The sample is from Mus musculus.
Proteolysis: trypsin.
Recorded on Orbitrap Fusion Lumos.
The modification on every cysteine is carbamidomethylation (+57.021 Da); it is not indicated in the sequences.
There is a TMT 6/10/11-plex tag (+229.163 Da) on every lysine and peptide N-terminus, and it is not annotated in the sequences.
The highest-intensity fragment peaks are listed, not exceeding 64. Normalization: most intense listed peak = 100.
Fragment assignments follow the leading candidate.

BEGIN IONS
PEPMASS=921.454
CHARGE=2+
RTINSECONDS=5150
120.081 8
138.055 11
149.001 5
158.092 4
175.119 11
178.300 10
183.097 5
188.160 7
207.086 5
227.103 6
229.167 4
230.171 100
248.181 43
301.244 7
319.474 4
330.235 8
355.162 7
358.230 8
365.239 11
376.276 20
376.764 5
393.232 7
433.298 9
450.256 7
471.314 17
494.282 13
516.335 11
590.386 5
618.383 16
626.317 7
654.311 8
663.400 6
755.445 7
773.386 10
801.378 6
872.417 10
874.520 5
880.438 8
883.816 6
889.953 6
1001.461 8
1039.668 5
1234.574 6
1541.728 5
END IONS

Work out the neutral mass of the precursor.
Subtract 1.00728 from the m/z and multiply the result by 2: 1840.893 Da.

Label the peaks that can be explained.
{"120.081": "immonium F", "230.171": "tag ion", "365.239": "a1", "376.276": "y1", "393.232": "b1", "433.298": "y2", "494.282": "b2", "516.335": "y3-CH4SO", "626.317": "a3", "654.311": "b3", "663.400": "y4-CH4SO", "773.386": "a4", "801.378": "b4", "872.417": "b5", "1001.461": "b6"}

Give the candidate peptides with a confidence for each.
{"YTCFAENFM[Oxidation]GK": 0.99}

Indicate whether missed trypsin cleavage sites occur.
Missed sites: 0.

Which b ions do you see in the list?
b1, b2, b3, b4, b5 and b6.